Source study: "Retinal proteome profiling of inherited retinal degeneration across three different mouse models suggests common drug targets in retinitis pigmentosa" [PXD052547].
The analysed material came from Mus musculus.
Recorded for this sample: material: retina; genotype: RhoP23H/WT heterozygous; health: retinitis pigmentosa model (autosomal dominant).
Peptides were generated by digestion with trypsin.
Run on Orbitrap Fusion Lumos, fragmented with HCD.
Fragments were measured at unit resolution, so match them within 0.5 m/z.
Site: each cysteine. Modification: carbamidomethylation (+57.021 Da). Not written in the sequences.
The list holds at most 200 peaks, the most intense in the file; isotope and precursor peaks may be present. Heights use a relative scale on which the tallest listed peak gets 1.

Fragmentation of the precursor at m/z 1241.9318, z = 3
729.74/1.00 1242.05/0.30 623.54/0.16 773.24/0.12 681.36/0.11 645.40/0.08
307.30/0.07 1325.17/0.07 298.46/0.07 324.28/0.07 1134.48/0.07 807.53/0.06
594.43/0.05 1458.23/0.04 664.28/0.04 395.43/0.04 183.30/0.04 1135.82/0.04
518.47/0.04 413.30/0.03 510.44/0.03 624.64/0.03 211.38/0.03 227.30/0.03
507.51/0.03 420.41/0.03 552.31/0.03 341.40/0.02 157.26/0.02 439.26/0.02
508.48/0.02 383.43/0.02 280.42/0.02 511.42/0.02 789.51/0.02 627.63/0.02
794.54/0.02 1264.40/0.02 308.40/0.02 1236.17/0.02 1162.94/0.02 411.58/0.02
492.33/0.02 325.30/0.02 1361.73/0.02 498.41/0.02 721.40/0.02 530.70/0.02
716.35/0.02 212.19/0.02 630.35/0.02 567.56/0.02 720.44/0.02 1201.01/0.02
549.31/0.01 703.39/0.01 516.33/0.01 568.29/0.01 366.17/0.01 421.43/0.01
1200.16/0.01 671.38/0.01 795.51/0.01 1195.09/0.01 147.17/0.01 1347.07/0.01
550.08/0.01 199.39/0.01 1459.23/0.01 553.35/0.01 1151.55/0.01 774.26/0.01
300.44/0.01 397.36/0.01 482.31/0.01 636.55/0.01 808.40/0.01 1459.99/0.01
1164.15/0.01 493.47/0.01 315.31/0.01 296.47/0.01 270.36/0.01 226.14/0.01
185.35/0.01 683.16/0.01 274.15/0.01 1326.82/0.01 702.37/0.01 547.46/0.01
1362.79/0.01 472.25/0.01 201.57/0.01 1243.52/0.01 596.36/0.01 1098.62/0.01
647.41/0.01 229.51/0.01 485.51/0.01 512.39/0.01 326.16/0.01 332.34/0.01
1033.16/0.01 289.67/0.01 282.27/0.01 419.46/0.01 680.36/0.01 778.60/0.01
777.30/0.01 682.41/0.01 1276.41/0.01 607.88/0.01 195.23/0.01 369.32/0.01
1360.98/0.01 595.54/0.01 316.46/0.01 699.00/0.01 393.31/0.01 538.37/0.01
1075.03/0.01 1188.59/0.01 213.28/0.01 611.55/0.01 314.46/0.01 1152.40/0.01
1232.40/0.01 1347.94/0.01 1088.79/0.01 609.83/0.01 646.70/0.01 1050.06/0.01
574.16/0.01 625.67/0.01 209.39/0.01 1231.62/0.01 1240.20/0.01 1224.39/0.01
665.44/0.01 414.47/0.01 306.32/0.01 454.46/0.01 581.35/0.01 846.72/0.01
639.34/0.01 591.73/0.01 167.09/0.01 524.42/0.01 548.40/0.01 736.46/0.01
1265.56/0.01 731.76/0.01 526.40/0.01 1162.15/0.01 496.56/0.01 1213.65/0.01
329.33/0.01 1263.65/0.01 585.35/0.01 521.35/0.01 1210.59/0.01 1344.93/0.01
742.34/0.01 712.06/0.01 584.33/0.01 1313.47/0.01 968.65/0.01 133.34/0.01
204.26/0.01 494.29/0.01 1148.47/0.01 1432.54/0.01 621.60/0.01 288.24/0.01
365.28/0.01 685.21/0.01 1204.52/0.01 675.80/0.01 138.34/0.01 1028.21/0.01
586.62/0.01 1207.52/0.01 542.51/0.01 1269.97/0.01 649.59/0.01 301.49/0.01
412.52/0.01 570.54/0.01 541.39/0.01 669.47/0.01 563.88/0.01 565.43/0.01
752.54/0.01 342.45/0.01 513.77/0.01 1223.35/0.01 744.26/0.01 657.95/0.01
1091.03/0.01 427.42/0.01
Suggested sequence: APMPLLPSPPPPEPESSEDPISPPEPQDLSSSICK at M+1
How sure: 55%
Runners-up: APMPLLPSPPPPEPESSEDPISPPEPQ(deam)DLSSSICK - 25%; other - 20%
Either deamidation, or the instrument picked a heavier isotope.
Protein match: Methyl-CpG-binding protein 2 (Mecp2, Q9Z2D6); Residues: 378-412; Neutral mass: 3722.774 Da (M+1 peak)
Assigned peaks, assuming the first:
mz,ion
729.74,y13++
623.54,b6
773.24,y14++
681.36,y6
307.30,y2
807.53,b8
594.43,y5
510.44,b5
624.64,b6 iso1
507.51,y4
420.41,y3
341.40,y6++
789.51,b8-H2O
808.40,b8 iso1
682.41,y6 iso1
595.54,y5 iso1